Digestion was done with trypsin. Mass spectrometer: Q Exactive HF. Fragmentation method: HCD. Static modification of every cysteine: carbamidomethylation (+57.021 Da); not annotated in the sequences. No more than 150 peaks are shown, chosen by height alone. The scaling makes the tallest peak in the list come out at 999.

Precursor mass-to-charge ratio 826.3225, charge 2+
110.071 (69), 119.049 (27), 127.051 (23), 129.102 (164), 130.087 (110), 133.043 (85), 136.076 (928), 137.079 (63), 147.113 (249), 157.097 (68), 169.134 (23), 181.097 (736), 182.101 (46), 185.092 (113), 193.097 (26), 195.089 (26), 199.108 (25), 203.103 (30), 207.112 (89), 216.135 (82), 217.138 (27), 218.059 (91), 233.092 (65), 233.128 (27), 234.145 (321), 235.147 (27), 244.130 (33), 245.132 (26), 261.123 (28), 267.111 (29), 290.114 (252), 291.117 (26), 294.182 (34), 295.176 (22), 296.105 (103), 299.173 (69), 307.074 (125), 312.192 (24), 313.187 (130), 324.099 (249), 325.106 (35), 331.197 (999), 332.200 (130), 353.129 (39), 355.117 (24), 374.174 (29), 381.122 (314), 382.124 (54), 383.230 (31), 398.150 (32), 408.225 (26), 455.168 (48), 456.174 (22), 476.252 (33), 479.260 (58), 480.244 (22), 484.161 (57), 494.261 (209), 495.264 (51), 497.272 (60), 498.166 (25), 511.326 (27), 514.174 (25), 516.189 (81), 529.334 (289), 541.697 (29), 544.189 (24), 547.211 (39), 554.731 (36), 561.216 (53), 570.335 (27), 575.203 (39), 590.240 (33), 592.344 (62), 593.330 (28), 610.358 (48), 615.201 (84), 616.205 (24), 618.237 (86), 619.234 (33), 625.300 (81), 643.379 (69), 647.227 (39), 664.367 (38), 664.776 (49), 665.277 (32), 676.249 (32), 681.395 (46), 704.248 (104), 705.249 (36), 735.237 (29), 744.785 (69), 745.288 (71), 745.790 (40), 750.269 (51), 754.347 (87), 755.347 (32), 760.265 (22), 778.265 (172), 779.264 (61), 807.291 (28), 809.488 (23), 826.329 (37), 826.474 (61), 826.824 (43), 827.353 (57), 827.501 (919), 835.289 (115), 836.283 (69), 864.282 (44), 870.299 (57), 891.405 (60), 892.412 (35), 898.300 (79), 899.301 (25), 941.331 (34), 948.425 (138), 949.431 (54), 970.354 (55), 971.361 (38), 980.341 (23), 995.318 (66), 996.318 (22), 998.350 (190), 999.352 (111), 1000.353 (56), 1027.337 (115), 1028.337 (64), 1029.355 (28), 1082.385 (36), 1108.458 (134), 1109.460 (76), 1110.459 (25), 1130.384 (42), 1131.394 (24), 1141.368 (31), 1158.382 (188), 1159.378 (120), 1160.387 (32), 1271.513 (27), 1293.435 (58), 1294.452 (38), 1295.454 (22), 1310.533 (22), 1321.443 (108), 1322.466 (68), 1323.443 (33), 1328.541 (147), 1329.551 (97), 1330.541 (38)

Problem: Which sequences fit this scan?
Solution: YCGYCGHEMYPSK (high, 99%)

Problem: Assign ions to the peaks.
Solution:
* 110.071 = imm. H
* 129.102 = y1-H2O
* 130.087 = y1-NH3
* 133.043 = imm. C(cam)
* 136.076 = imm. Y
* 137.079 = imm. Y isotope
* 147.113 = y1
* 157.097 = int(PS-CO)
* 185.092 = int(PS)
* 195.089 = int(GH)
* 216.135 = y2-H2O
* 217.138 = y2-H2O isotope
* 218.059 = int(CG)
* 233.128 = int(YP-CO)
* 234.145 = y2
* 235.147 = y2 isotope
* 261.123 = int(YP)
* 267.111 = int(HE)
* 296.105 = a2
* 313.187 = y3-H2O
* 324.099 = b2
* 325.106 = b2 isotope
* 331.197 = y3
* 332.200 = y3 isotope
* 353.129 = a3
* 355.117 = int(CGH)
* 381.122 = b3
* 382.124 = b3 isotope
* 398.150 = int(HEM)
* 455.168 = int(GHEM)
* 456.174 = int(GHEM) isotope
* 476.252 = y4-H2O
* 484.161 = int(CGHE)
* 494.261 = y4
* 495.264 = y4 isotope
* 514.174 = b8++
* 516.189 = a4
* 544.189 = b4
* 554.731 = y9++
* 561.216 = int(HEMY)
* 625.300 = y5
* 664.776 = y11++
* 665.277 = y11++ isotope
* 744.785 = y12++
* 745.288 = y12++ isotope
* 745.790 = y12++ 2nd isotope
* 754.347 = y6
* 755.347 = y6 isotope
* 870.299 = a7
* 891.405 = y7
* 892.412 = y7 isotope
* 898.300 = b7
* 899.301 = b7 isotope
* 948.425 = y8
* 949.431 = y8 isotope
* 999.352 = a8
* 1000.353 = a8 isotope
* 1027.337 = b8
* 1028.337 = b8 isotope
* 1108.458 = y9
* 1109.460 = y9 isotope
* 1110.459 = y9 2nd isotope
* 1130.384 = a9
* 1131.394 = a9 isotope
* 1158.382 = b9
* 1159.378 = b9 isotope
* 1160.387 = b9 2nd isotope
* 1271.513 = y10
* 1310.533 = y11-H2O
* 1321.443 = b10
* 1328.541 = y11
* 1329.551 = y11 isotope

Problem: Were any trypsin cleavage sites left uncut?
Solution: None were missed.

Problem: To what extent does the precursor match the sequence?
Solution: m/z calculated: 826.3205. Resulting error: +2.4 ppm.

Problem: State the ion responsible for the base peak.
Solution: The peak at m/z 331.197 is the ion y3, which here means the last 3 residues (PSK), charge 1+.